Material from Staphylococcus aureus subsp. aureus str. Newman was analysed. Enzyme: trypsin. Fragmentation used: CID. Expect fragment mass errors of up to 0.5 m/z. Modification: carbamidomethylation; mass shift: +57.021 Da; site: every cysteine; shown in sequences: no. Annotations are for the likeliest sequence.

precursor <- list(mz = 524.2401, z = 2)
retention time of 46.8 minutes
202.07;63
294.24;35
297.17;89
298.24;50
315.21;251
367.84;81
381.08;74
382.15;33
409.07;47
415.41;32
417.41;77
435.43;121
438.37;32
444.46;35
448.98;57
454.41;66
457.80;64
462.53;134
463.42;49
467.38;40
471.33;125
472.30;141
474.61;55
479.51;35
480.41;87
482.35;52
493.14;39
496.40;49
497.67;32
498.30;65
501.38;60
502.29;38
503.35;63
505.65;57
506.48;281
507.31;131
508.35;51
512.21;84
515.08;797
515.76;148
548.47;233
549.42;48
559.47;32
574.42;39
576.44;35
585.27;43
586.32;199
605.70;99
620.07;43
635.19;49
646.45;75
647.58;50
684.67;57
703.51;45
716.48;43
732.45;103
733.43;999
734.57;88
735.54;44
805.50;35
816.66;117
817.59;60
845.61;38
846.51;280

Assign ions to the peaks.
b2 202.07
b3-18 297.17
b3 315.21
y4 472.30
precursor-18(2+) 515.08
b5 576.44
y5 586.32
y6 733.43
y6 13C 734.57
y7 846.51

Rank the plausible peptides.
NSIFNGDR(+10)D
Est. probability: 99%

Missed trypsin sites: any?
The peptide contains none.

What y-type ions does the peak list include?
y4, y5, y6 and y7.